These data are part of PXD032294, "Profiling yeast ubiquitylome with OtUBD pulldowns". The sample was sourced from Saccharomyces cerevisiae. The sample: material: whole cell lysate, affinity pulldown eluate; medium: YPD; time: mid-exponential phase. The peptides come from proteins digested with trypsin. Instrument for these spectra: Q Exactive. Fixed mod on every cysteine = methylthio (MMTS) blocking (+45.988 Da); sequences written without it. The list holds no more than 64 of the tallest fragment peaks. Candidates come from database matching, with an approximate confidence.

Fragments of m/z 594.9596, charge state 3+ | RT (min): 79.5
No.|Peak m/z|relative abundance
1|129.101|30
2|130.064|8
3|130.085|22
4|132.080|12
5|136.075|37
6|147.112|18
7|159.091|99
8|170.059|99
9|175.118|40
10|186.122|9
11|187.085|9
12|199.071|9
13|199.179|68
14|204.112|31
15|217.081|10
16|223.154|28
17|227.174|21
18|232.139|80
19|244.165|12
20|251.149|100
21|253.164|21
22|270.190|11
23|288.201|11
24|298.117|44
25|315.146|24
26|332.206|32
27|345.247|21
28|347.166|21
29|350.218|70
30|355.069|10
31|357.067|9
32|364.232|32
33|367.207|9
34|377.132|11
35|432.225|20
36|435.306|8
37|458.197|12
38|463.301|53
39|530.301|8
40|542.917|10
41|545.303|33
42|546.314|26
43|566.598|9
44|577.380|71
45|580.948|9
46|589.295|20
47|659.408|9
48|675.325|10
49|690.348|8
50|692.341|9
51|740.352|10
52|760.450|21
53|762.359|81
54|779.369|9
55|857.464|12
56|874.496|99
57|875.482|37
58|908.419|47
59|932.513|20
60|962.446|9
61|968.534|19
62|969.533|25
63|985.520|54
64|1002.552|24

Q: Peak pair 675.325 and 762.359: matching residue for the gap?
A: Difference 87.034, in line with serine (S) (residue mass 87.032).

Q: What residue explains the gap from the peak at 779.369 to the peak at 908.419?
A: Gap of 129.050 observed, consistent with residue mass 129.043 for glutamate (E).

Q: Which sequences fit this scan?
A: KGM[+15.9949]VPYSEISEEEIR - 99%

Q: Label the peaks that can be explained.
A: 175.12 [y1], 288.20 [y2], 675.33 [y5], 762.36 [y6], 186.12 [b2], 432.23 [b4], 692.34 [b6], 779.37 [b7], 908.42 [b8], 270.19 [y2-H2O], 315.15 [b3-H2O], 136.08 [imm(Y)]

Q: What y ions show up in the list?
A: y1, y2, y5 and y6.

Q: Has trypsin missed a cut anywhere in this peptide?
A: The peptide has 1, after K1.

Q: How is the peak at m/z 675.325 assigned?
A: At m/z 675.325 the ion is y5, which denotes the last 5 residues (EEEIR), charge 1+.

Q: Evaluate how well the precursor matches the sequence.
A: The theoretical value, m/z 594.9575, yields a relative error of +3.6 ppm.